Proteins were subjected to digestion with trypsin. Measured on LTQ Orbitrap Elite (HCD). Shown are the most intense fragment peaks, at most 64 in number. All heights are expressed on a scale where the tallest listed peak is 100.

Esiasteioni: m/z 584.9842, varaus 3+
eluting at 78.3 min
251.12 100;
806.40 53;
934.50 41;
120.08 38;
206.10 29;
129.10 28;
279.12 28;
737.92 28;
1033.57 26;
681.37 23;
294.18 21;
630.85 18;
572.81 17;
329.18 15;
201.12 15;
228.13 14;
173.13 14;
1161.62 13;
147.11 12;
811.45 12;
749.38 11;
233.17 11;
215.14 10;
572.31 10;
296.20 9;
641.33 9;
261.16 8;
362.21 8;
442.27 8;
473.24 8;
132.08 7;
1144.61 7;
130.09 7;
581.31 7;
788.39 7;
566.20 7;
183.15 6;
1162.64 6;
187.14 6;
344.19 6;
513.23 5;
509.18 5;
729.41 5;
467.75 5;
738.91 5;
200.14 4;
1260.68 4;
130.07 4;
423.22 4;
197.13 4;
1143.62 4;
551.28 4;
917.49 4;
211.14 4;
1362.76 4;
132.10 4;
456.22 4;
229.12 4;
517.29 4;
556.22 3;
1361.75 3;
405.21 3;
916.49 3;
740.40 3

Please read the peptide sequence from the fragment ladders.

Precursor m/z = 584.9842, charge = 3+, neutral mass = 1751.931 Da.

The y series is read from the C-terminus and starts from water plus a proton (19.018):
y1 147.11: +128.09 = K
y2 294.18: +147.07 = F
y3 423.22: +129.04 = E
y4 551.28: +128.06 = Q
y6 749.38: +198.10 = possibly P + T (order not shown)
y7 806.40: +57.02 = G
y8 934.50: +128.10 = K
y9 1033.57: +99.07 = V
y10 1161.62: +128.05 = Q
y11 1260.68: +99.06 = V
Last y ion to MH+: 492.26 = residues not identified by this step

So far the sequence reads <gap 492.26>VQVKG<gap 198.10>QEFK, with masses in place of the unread parts.

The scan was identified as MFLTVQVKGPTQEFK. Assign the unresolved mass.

Gap 492.26 -> MFLT (492.241)
Gap 198.10 -> PT (198.100)
Total: 1751.928 Da calculated, 1751.931 Da from the precursor.

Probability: 99%
Ion assignments: 120.08 -> imm(F), 129.10 -> y1-H2O+, 130.09 -> y1-NH3+, 147.11 -> y1+, 173.13 -> int(TV-CO), 187.14 -> int(LT-CO), 197.13 -> int(LT-H2O), 200.14 -> int(VQ-CO), 201.12 -> int(TV), 215.14 -> int(LT), 228.13 -> int(VQ), 233.17 -> int(FL-CO), 251.12 -> a2+, 261.16 -> int(FL), 279.12 -> b2+, 294.18 -> y2+, 329.18 -> int(TVQ), 344.19 -> int(FLT-H2O), 362.21 -> int(FLT), 405.21 -> y3-H2O+, 423.22 -> y3+, 442.27 -> int(LTVQ), 467.75 -> y8++, 517.29 -> y9++, 551.28 -> y4+, 572.31 -> y10-H2O++, 572.81 -> y10-NH3++, 581.31 -> y10++, 630.85 -> y11++, 681.37 -> y12++, 729.41 -> y13-NH3++, 737.92 -> y13++, 749.38 -> y6+, 788.39 -> y7-H2O+, 806.40 -> y7+, 811.45 -> y14++, 916.49 -> y8-H2O+, 934.50 -> y8+, 1033.57 -> y9+, 1143.62 -> y10-H2O+, 1144.61 -> y10-NH3+, 1161.62 -> y10+, 1260.68 -> y11+, 1361.75 -> y12+, 1362.76 -> y12+ 13C